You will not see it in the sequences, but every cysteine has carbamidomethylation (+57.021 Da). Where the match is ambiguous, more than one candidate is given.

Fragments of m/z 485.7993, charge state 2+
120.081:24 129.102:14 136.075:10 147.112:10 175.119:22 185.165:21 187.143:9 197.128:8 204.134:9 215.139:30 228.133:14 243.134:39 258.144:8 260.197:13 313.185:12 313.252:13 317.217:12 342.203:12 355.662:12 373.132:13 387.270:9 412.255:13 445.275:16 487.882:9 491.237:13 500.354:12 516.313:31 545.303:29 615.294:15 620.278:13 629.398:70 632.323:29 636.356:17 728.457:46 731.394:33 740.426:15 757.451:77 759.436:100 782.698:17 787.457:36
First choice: LEVLAGAIGK
Confidence: almost certain
Elemental formula: C44H79N11O13
Calculated monoisotopic mass: 969.5859 Da
Precursor error: -1.9 ppm
Backbone bonds with an ion: 7 of 9
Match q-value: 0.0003
Observed mass: 969.584 Da
Fragment ions: 147.112 y1, 204.134 y2, 317.217 y3, 445.275 y5, 516.313 y6, 629.398 y7, 728.457 y8, 243.134 b2, 342.203 b3, 129.102 y1-H2O, 215.139 a2, 313.185 int LAGA

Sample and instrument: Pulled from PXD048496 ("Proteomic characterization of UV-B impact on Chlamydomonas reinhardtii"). Derived from Chlamydomonas reinhardtii. Sample details: material: cells, membrane-enriched pellet; treatment: UV-B; time: 16 h; medium: High Salt Medium. Proteins were digested with trypsin. The mass spectrometer was Q Exactive HF.